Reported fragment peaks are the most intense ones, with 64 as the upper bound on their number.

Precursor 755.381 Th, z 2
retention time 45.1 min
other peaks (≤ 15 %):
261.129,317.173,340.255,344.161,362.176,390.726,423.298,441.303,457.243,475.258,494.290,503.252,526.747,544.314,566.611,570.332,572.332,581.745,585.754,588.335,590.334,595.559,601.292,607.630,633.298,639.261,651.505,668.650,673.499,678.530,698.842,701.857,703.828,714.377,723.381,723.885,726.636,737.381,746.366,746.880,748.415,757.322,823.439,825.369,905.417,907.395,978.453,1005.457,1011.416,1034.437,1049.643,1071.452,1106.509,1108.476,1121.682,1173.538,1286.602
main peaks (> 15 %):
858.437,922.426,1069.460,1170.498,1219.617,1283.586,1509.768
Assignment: LILTM(+15.99)PSSM(+15.99)SIER
Est. probability: 0.99
PTMs: oxidation on M5 and oxidation on M9
Explained intensity: 55%
Bonds covered: 6 of 12
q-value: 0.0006
Precursor neutral mass: 1508.747 Da
Order taken from the database: S7-R13
Labelled peaks: 340.255 [b3+] | 423.298 [b4-H2O+] | 441.303 [b4+] | 570.332 [b5-H2O+] | 585.754 [y10++] | 588.335 [b5+] | 633.298 [y5-H2O+] | 698.842 [y12++] | 723.381 [precursor-CH4SO++] | 746.366 [precursor-H2O++] | 746.880 [precursor-NH3++] | 825.369 [y7+] | 922.426 [y8+] | 1005.457 [y9-CH4SO+] | 1069.460 [y9+] | 1106.509 [y10-CH4SO+] | 1170.498 [y10+] | 1283.586 [y11+]

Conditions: Enzymatic digestion was performed using trypsin. MS instrument: timsTOF Pro.